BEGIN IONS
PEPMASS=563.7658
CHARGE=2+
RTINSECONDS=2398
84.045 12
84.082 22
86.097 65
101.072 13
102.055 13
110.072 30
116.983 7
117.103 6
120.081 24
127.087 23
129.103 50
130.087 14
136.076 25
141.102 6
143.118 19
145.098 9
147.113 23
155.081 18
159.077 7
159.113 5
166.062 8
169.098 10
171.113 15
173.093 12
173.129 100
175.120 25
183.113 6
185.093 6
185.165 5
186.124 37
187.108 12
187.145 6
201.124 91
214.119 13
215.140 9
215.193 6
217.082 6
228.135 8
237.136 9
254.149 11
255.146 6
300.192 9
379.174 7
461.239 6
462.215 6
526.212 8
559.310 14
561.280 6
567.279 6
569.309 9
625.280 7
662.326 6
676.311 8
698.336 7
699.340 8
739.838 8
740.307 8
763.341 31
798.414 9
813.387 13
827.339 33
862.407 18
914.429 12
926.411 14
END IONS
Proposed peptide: SLVSDVM[Oxidation]GM[Oxidation]R, probability 99%
Theoretical neutral mass: 1125.5158 Da; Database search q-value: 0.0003; Source protein: Cyclic nucleotide-binding domain-containing protein (Esi_0173_0022, D7FN16); Protein positions: 340-349; Measured neutral mass: 1125.517 Da; Stretches of unproven order: S1-L2, G8-M9
Peak assignments:
m/z 86.097: L/I immonium
m/z 173.129: a(2)+
m/z 175.120: y(1)+
m/z 183.113: b(2)-H2O+
m/z 201.124: b(2)+
m/z 300.192: b(3)+
m/z 379.174: y(3)+
m/z 462.215: y(4)-CH4SO+
m/z 526.212: y(4)+
m/z 561.280: y(5)-CH4SO+
m/z 625.280: y(5)+
m/z 676.311: y(6)-CH4SO+
m/z 740.307: y(6)+
m/z 763.341: y(7)-CH4SO+
m/z 827.339: y(7)+
m/z 862.407: y(8)-CH4SO+
m/z 926.411: y(8)+

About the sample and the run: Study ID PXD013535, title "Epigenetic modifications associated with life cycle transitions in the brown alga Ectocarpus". Source species: Ectocarpus siliculosus. Conditions of this sample: strain: Ec32; material: histones from isolated nuclei; extract: acid-extracted histones, SDS-PAGE gel band, protease digest. Protein digestion was performed with trypsin. Fragmentation by HCD; spectra measured on Q Exactive HF-X.